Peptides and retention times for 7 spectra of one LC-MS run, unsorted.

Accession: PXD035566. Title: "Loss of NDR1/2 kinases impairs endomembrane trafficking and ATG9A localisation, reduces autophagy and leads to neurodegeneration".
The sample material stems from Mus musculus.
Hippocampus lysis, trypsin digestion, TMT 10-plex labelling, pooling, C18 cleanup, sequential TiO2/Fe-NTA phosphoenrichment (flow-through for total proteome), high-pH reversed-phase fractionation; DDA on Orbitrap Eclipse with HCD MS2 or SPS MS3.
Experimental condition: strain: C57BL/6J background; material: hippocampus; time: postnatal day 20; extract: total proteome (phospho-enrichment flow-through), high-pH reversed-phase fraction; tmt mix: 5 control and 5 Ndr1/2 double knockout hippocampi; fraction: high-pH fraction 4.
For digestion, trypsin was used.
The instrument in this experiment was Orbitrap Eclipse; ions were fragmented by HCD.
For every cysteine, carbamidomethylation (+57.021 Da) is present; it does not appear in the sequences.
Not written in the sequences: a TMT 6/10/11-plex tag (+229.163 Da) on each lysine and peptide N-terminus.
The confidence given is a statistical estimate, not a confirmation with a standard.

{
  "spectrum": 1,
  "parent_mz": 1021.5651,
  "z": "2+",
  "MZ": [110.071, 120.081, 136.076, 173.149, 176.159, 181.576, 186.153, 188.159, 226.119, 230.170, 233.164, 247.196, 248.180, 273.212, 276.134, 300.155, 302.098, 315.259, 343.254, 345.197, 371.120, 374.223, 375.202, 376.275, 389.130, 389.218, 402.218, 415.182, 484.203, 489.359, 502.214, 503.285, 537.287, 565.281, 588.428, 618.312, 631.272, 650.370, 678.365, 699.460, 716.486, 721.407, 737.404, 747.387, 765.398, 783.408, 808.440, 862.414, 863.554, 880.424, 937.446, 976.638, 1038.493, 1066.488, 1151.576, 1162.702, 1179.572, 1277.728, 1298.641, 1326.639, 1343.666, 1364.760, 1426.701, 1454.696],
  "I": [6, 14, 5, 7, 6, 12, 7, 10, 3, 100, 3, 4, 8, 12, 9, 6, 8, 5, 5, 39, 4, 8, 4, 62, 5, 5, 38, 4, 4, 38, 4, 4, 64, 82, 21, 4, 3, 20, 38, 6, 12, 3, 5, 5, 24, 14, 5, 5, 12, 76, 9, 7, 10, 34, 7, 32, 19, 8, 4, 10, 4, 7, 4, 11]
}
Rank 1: DGYISN[Deamidated]GELFQVLK - 99%
Fragment annotation: 120.081 (imm. F), 136.076 (imm. Y), 230.170 (intact tag), 276.134 (int(FQ)), 300.155 (int(GEL)), 302.098 (int(N[Deamidated]GE)), 345.197 (b1), 374.223 (a2), 375.202 (int(FQV)), 376.275 (y1), 389.130 (int(SN[Deamidated]GE)), 389.218 (int(LFQ)), 402.218 (b2), 415.182 (int(N[Deamidated]GEL)), 489.359 (y2), 537.287 (a3), 565.281 (b3), 588.428 (y3), 650.370 (a4), 678.365 (b4), 699.460 (y4-NH3), 716.486 (y4), 737.404 (a5), 747.387 (b5-H2O), 765.398 (b5), 862.414 (b6-H2O), 863.554 (y5), 880.424 (b6), 937.446 (b7), 976.638 (y6), 1038.493 (a8), 1066.488 (b8), 1151.576 (a9), 1162.702 (y8), 1179.572 (b9), 1277.728 (y9), 1298.641 (a10), 1326.639 (b10), 1364.760 (y10), 1426.701 (a11), 1454.696 (b11)
Recorded at 137.5 min

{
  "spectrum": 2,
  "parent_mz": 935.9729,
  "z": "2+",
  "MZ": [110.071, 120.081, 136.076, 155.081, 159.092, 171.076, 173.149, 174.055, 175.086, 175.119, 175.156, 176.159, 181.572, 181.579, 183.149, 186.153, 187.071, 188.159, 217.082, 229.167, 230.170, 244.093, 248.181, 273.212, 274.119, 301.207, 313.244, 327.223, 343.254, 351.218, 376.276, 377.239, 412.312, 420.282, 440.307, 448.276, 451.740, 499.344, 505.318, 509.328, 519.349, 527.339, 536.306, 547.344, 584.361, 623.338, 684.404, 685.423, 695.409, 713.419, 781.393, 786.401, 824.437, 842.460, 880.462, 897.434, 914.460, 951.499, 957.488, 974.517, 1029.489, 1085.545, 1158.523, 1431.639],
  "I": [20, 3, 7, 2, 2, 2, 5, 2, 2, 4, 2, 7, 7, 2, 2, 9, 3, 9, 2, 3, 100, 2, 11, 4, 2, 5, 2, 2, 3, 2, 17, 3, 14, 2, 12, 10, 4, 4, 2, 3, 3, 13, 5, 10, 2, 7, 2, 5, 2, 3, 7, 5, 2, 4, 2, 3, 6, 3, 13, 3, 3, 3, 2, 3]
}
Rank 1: PISWEDQYSCK - 99%
Fragment annotation: 136.076 (imm. Y), 159.092 (imm. W), 230.170 (intact tag), 327.223 (b1), 376.276 (y1), 412.312 (a2), 440.307 (b2), 499.344 (a3), 509.328 (b3-H2O), 527.339 (b3), 536.306 (y2), 623.338 (y3), 685.423 (a4), 695.409 (b4-H2O), 713.419 (b4), 786.401 (y4), 842.460 (b5), 897.434 (y5-NH3), 914.460 (y5), 957.488 (b6), 1029.489 (y6), 1085.545 (b7), 1158.523 (y7), 1431.639 (y9)
Recorded at 89.3 min

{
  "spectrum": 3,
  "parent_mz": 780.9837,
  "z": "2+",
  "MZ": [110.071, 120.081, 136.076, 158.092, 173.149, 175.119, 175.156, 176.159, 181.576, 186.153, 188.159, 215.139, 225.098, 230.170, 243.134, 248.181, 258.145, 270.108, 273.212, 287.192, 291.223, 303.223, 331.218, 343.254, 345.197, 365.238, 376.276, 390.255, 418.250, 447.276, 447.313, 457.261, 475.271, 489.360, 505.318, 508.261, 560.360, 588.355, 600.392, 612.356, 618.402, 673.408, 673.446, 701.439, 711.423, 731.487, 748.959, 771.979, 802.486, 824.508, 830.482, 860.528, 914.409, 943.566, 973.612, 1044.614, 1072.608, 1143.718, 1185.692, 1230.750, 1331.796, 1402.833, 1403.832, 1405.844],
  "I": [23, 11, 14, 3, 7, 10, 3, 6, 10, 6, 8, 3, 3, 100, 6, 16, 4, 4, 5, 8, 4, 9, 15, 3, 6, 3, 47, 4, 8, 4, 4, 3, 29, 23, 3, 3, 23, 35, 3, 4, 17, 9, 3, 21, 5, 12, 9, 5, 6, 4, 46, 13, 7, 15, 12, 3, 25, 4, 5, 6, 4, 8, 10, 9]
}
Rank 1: TSGIIEIEIK - 99%
Fragment annotation: 215.139 (int(IE-CO)), 230.170 (intact tag), 243.134 (int(IE)), 258.145 (int(SGI)), 303.223 (a1), 331.218 (b1), 376.276 (y1), 390.255 (a2), 418.250 (b2), 447.276 (a3), 457.261 (b3-H2O), 475.271 (b3), 489.360 (y2), 560.360 (a4), 588.355 (b4), 600.392 (y3-H2O), 618.402 (y3), 673.446 (a5), 701.439 (b5), 731.487 (y4), 771.979 (p-H2O++), 802.486 (a6), 830.482 (b6), 860.528 (y5), 943.566 (b7), 973.612 (y6), 1044.614 (a8), 1072.608 (b8), 1143.718 (y8), 1185.692 (b9), 1230.750 (y9)
Recorded at 106.8 min

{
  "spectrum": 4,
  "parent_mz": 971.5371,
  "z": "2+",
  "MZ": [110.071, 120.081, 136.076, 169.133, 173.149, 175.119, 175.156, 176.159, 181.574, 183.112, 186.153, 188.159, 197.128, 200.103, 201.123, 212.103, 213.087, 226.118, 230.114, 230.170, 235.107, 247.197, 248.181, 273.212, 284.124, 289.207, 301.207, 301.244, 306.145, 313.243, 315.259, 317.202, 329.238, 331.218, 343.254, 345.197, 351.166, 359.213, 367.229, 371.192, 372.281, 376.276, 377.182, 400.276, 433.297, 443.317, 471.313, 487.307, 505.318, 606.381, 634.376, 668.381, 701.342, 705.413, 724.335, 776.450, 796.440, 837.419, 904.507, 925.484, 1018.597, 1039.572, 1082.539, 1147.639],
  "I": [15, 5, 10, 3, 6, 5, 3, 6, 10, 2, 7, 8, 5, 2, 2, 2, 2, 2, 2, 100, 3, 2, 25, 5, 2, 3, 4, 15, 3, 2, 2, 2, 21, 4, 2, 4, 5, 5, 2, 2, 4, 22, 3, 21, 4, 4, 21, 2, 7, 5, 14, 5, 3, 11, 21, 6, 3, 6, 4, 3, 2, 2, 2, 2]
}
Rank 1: VAAYAAQLEQYQ[Deamidated]K - 99%
Fragment annotation: 136.076 (imm. Y), 230.170 (intact tag), 301.244 (a1), 306.145 (int(AAY)), 329.238 (b1), 371.192 (int(QLE)), 372.281 (a2), 376.276 (y1), 377.182 (int(AAYA)), 400.276 (b2), 443.317 (a3), 471.313 (b3), 487.307 (y2-H2O), 505.318 (y2), 606.381 (a4), 634.376 (b4), 668.381 (y3), 705.413 (b5), 776.450 (b6), 796.440 (y4), 904.507 (b7), 925.484 (y5)
Recorded at 110.9 min

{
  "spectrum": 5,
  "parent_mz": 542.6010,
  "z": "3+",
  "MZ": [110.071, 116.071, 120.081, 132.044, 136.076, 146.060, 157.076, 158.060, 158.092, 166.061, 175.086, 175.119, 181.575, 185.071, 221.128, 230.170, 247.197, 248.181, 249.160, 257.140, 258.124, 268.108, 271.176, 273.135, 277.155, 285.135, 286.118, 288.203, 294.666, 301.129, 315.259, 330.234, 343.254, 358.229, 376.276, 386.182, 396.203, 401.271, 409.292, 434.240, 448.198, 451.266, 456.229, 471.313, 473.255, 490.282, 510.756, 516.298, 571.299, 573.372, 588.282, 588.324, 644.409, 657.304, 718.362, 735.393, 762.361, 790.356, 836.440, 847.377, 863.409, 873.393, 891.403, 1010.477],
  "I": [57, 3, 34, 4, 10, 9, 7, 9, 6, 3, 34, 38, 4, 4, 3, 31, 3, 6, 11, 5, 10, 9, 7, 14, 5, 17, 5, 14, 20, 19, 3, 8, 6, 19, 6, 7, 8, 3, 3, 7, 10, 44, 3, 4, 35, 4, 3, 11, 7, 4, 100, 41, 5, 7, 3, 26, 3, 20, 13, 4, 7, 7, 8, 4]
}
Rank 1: QDDW[Oxidation]TFHYLR - 90%
Fragment annotation: 110.071 (imm. H), 120.081 (imm. F), 136.076 (imm. Y), 158.092 (y1-NH3), 175.119 (y1), 230.170 (intact tag), 249.160 (int(YL-CO)), 257.140 (int(FH-CO)), 271.176 (y2-NH3), 273.135 (int(HY-CO)), 277.155 (int(YL)), 285.135 (int(FH)), 288.203 (y2), 294.666 (y4++), 301.129 (int(HY)), 330.234 (a1), 358.229 (b1), 386.182 (int(TFH)), 434.240 (y3-NH3), 448.198 (int(FHY)), 451.266 (y3), 456.229 (b2-NH3), 473.255 (b2), 510.756 (y7-H2O++), 571.299 (y4-NH3), 588.282 (b3), 588.324 (y4), 718.362 (y5-NH3), 735.393 (y5), 762.361 (a4), 790.356 (b4), 836.440 (y6), 863.409 (a5), 873.393 (b5-H2O), 891.403 (b5)
Recorded at 77.8 min

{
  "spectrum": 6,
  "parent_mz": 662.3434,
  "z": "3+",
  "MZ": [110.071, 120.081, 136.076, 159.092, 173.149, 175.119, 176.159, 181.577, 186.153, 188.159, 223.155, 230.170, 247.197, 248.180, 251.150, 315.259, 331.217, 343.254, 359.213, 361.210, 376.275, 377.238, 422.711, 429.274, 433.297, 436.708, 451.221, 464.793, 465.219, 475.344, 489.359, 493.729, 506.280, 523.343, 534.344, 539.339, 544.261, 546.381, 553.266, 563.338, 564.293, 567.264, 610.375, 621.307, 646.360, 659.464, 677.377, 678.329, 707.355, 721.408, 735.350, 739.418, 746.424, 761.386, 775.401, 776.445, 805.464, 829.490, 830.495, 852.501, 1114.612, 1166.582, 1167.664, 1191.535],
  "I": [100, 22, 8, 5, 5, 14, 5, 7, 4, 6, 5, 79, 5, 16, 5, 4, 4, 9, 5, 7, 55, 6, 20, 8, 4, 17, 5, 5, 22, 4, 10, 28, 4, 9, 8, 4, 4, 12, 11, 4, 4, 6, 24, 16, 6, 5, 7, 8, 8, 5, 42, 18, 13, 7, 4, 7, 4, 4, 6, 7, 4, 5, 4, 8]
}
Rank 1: FEN[Deamidated]GGHGGFLESFK - 99%
Fragment annotation: 110.071 (imm. H), 120.081 (imm. F), 230.170 (intact tag), 361.210 (y4-H2O++), 376.275 (y1), 377.238 (b1), 436.708 (b6++), 465.219 (b7++), 493.729 (b8++), 506.280 (b2), 523.343 (y2), 567.264 (b9++), 610.375 (y3), 621.307 (b3), 678.329 (b4), 707.355 (a5), 721.408 (y4-H2O), 735.350 (b5), 739.418 (y4), 852.501 (y5)
Recorded at 103.0 min

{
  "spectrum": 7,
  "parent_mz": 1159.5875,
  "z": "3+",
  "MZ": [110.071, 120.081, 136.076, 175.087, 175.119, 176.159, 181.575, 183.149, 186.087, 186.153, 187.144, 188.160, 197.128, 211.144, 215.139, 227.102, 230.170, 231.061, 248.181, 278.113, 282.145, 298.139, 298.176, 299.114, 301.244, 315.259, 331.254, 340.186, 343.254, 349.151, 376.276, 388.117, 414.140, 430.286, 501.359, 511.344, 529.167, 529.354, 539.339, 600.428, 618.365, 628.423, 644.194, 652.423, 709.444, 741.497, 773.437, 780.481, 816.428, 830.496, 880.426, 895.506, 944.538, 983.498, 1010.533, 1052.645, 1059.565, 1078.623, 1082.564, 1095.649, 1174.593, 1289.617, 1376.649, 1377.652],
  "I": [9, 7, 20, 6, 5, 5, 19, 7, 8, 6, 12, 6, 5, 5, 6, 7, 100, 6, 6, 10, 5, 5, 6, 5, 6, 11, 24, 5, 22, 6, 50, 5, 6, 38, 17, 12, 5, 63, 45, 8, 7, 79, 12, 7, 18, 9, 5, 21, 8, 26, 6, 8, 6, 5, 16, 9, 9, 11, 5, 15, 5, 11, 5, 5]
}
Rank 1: ISVVW[Oxidation]NDDDSSTLTIYNANIDDAGIYK - 90%
Fragment annotation: 136.076 (imm. Y), 186.087 (int(NA)), 187.144 (int(TL-CO)), 197.128 (int(TL-H2O)), 215.139 (int(TL)), 230.170 (intact tag), 231.061 (int(DD)), 278.113 (int(YN)), 315.259 (a1), 343.254 (b1), 349.151 (int(YNA)), 376.276 (y1), 430.286 (b2), 501.359 (a3), 511.344 (b3-H2O), 529.354 (b3), 539.339 (y2), 600.428 (a4), 628.423 (b4), 652.423 (y3), 709.444 (y4), 780.481 (y5), 830.496 (b5), 895.506 (y6), 944.538 (b6), 1010.533 (y7), 1059.565 (b7), 1174.593 (b8), 1289.617 (b9), 1376.649 (b10), 1377.652 (b10 isotope)
Recorded at 140.3 min